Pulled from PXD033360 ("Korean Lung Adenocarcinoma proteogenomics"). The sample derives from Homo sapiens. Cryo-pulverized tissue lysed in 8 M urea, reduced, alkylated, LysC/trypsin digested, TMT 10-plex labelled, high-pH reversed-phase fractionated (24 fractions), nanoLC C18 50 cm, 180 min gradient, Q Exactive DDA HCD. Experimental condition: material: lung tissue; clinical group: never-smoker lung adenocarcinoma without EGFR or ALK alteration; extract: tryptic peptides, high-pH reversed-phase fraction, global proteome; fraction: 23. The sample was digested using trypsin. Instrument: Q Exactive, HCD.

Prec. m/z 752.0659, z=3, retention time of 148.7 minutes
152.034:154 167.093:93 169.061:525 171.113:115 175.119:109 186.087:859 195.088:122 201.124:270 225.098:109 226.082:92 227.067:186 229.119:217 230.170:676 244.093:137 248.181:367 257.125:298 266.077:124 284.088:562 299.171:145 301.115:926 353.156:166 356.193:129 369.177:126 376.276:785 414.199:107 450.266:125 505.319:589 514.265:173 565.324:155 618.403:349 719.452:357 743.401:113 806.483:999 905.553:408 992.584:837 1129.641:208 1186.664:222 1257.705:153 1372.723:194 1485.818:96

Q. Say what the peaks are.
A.
| m/z | ion |
|---|---|
| 376.276 | y1 |
| 505.319 | y2 |
| 618.403 | y3 |
| 719.452 | y4 |
| 806.483 | y5 |
| 905.553 | y6 |
| 992.584 | y7 |
| 1129.641 | y8 |
| 565.324 | y8++ |
| 1186.664 | y9 |
| 1257.705 | y10 |
| 1372.723 | y11 |
| 1485.818 | y12 |
| 186.087 | b2 |
| 301.115 | b3 |
| 414.199 | b4 |
| 169.061 | b2-NH3 |
| 284.088 | b3-NH3 |
| 167.093 | GH-CO internal |
| 171.113 | LG internal |
| 195.088 | GH internal |
| 201.124 | DL-CO internal |
| 225.098 | HS internal |
| 229.119 | DL internal |
| 244.093 | QD internal |
| 257.125 | GQA internal |
| 299.171 | LGQ internal |
| 353.156 | AGHS internal |
| 356.193 | GQAV internal |
| 230.170 | cleaved tag |

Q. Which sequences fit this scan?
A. GQDLGQAVLDAGHSVSTLEK(+229.16) [99%]

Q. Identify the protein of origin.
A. Laminin subunit alpha-5 (LAMA5, O15230), residues 2669 to 2688.